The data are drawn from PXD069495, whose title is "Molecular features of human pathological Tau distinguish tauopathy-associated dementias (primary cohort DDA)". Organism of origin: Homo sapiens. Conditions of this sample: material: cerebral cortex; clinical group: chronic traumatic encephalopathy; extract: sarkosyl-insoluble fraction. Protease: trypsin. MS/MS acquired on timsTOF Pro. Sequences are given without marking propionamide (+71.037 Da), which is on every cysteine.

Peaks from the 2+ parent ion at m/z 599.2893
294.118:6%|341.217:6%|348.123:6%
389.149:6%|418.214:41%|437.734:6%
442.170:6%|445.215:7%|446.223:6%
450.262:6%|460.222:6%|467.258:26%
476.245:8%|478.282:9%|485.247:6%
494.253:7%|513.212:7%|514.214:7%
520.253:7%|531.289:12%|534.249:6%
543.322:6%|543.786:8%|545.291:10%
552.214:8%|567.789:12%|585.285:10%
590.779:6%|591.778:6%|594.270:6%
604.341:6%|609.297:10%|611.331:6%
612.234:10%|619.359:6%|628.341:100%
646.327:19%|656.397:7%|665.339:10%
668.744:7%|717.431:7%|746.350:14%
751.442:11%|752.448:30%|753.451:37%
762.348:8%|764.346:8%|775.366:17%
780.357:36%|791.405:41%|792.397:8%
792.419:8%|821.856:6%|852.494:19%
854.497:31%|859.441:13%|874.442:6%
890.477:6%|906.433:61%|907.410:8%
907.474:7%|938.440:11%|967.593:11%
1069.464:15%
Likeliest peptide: KYMELDPCK (firm, 98%)
Mods: only the fixed ones
Formula: C52H84N12O16S2
Monoisotopic mass: 1196.5570 Da
Cleavages seen: 5 of 8
Measured neutral mass: 1196.564 Da
Assignments:
294.118:6% = ?|341.217:6% = ?|348.123:6% = ?
389.149:6% = ?|418.214:41% = y_3+|437.734:6% = ?
442.170:6% = ?|445.215:7% = ?|446.223:6% = ?
450.262:6% = ?|460.222:6% = ?|467.258:26% = ?
476.245:8% = ?|478.282:9% = ?|485.247:6% = ?
494.253:7% = ?|513.212:7% = ?|514.214:7% = ?
520.253:7% = ?|531.289:12% = ?|534.249:6% = ?
543.322:6% = ?|543.786:8% = ?|545.291:10% = ?
552.214:8% = ?|567.789:12% = ?|585.285:10% = ?
590.779:6% = parent-NH3++|591.778:6% = ?|594.270:6% = ?
604.341:6% = ?|609.297:10% = ?|611.331:6% = ?
612.234:10% = ?|619.359:6% = ?|628.341:100% = ?
646.327:19% = y_5+|656.397:7% = ?|665.339:10% = b_5+
668.744:7% = ?|717.431:7% = ?|746.350:14% = ?
751.442:11% = ?|752.448:30% = ?|753.451:37% = ?
762.348:8% = b_6-H2O+|764.346:8% = ?|775.366:17% = y_6+
780.357:36% = b_6+|791.405:41% = ?|792.397:8% = ?
792.419:8% = ?|821.856:6% = ?|852.494:19% = ?
854.497:31% = ?|859.441:13% = ?|874.442:6% = ?
890.477:6% = ?|906.433:61% = ?|907.410:8% = ?
907.474:7% = ?|938.440:11% = ?|967.593:11% = ?
1069.464:15% = y_8+